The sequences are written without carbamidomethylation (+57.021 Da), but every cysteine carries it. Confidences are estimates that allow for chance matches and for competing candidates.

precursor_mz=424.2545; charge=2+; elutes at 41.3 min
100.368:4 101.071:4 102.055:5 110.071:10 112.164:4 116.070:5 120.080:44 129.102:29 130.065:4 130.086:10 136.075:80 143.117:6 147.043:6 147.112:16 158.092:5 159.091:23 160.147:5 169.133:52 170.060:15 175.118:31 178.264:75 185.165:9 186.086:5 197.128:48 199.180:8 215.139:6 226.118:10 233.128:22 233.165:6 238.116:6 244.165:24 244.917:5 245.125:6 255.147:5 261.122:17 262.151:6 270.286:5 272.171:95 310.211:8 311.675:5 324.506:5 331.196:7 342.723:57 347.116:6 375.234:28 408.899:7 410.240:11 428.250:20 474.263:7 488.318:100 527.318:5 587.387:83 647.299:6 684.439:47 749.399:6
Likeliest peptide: YPVLISR (0.99)
Precursor mass error: -2.2 ppm; Matched intensity: 52%; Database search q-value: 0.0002; Protein match: Rho guanine nucleotide exchange factor 2 (ARHGEF2, A0A2I3MNQ9); Precursor neutral mass: 846.494 Da
Annotated peaks: y1 +R (175.12), y2 +S (262.15), y3 +I (375.23), y4 +L (488.32), y5 +V (587.39), y6 +P (684.44), y6++ (342.72), b2 +YP (261.12), y1-NH3 (158.09), y2-NH3 (245.13), a2 (233.13), PV-CO internal (169.13), PV internal (197.13), PVL internal (310.21), Y immonium (136.08)

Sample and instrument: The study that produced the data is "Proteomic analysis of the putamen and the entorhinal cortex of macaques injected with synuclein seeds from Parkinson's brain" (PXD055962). The sample: organism: Papio (baboon). Cleaved with trypsin. Note that the data were acquired on Orbitrap Fusion Lumos with HCD fragmentation.